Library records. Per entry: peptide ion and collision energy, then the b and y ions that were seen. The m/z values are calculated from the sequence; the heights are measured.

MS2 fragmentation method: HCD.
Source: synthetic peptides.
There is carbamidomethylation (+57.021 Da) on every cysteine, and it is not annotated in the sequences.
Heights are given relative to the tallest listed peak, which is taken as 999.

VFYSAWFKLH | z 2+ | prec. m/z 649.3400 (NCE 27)
mz=156.077 int=999 = y1; mz=247.144 int=390 = b2; mz=269.161 int=60 = y2; mz=397.256 int=80 = y3; mz=401.224 int=40 = y6^2;
mz=410.207 int=60 = b3; mz=444.740 int=90 = y7^2; mz=497.239 int=20 = b4; mz=526.272 int=290 = y8^2; mz=544.324 int=120 = y4;
mz=568.277 int=20 = b5; mz=599.806 int=190 = y9^2; mz=730.404 int=240 = y5; mz=754.356 int=20 = b6; mz=801.441 int=90 = y6;
mz=888.473 int=509 = y7; mz=1051.536 int=250 = y8; mz=1142.603 int=60 = b9; mz=1198.604 int=30 = y9

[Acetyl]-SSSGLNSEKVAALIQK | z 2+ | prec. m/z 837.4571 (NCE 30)
mz=147.113 int=689 = y1; mz=275.171 int=839 = y2; mz=361.135 int=999 = b4; mz=388.255 int=639 = y3; mz=474.219 int=330 = b5;
mz=501.340 int=330 = y4; mz=516.254 int=140 = b10^2; mz=551.772 int=320 = b11^2; mz=572.377 int=300 = y5; mz=587.291 int=160 = b12^2;
mz=600.851 int=210 = y11^2; mz=643.414 int=519 = y6; mz=675.294 int=250 = b7; mz=685.904 int=200 = y13^2; mz=700.375 int=170 = b14^2;
mz=729.420 int=190 = y14^2; mz=742.482 int=410 = y7; mz=764.404 int=110 = b15^2; mz=772.936 int=190 = y15^2; mz=870.577 int=340 = y8;
mz=1031.500 int=350 = b10; mz=1086.652 int=370 = y10; mz=1102.537 int=190 = b11; mz=1173.575 int=410 = b12; mz=1200.695 int=529 = y11;
mz=1286.659 int=230 = b13; mz=1399.743 int=160 = b14

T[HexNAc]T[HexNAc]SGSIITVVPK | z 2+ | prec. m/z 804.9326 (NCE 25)
mz=244.166 int=689 = y2; mz=343.234 int=270 = y3; mz=442.302 int=100 = y4; mz=543.350 int=480 = y5; mz=656.434 int=370 = y6;
mz=769.518 int=80 = y7; mz=856.550 int=110 = y8; mz=913.572 int=380 = y9; mz=1000.604 int=999 = y10